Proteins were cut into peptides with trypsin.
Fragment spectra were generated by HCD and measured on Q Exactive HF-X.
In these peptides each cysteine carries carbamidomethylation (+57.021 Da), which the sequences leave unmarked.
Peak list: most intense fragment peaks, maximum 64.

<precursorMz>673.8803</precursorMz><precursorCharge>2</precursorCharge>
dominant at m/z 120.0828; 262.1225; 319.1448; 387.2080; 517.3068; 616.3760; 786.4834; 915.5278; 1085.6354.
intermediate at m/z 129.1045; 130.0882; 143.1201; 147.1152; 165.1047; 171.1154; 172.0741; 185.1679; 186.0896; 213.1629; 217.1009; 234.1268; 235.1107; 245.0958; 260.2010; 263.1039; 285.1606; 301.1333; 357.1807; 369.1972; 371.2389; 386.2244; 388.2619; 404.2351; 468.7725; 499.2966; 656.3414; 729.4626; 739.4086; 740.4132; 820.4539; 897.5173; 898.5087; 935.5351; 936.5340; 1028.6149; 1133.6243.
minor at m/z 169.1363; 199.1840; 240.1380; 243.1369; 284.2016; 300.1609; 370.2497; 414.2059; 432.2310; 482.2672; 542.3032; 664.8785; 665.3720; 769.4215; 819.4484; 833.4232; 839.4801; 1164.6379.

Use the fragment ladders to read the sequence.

The 2+ precursor ion, m/z 673.8803, has neutral mass 1345.746 Da.

y ladder as read from the C-terminus, with water plus a proton (19.018) as the base:
y1 147.1152: +128.0974 = K
y2 260.2010: +113.0858 = L/I
y3 388.2619: +128.0609 = Q
y4 517.3068: +129.0449 = E
y5 616.3760: +99.0692 = V
y6 729.4626: +113.0866 = L/I
y7 786.4834: +57.0208 = G
y8 915.5278: +129.0444 = E
y9 1028.6149: +113.0871 = L/I
y10 1085.6354: +57.0205 = G
The whole peptide (MH+) lies 261.12 above the last y ion, matching possibly F + N (order not shown)

b ions: N-terminus first, starting mass one proton (1.007):
b2 262.1225: +261.1152 = possibly F + N (order not shown)
b3 319.1448: +57.0223 = G
b4 432.2310: +113.0862 = L/I

So far the sequence reads [261.1152 Da]GLEGLVEQLK, with masses in place of the unread parts. I and L are not distinguished.

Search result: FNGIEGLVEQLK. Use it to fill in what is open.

Gap 261.1152 -> FN (261.111)
Whole peptide: calculated 1345.724 Da, measured 1345.746.

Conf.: secure, 99%
Labelled peaks: 147.1152 = y1, 260.2010 = y2, 388.2619 = y3, 517.3068 = y4, 616.3760 = y5, 729.4626 = y6, 786.4834 = y7, 915.5278 = y8, 1028.6149 = y9, 1085.6354 = y10, 262.1225 = b2, 319.1448 = b3, 432.2310 = b4, 129.1045 = y1-H2O, 130.0882 = y1-NH3, 370.2497 = y3-H2O, 371.2389 = y3-NH3, 499.2966 = y4-H2O, 897.5173 = y8-H2O, 898.5087 = y8-NH3, 245.0958 = b2-NH3, 301.1333 = b3-H2O, 234.1268 = a2, 404.2351 = a4, 664.8785 = precursor-H2O²⁺, 665.3720 = precursor-NH3²⁺, 143.1201 = internal GI-CO, 171.1154 = internal GI, 172.0741 = internal NG, 185.1679 = internal LV-CO, 213.1629 = internal LV, 243.1369 = internal IE, 285.1606 = internal NGI, 300.1609 = internal GIE, 357.1807 = internal VEQ, 414.2059 = internal NGIE, 120.0828 = imm F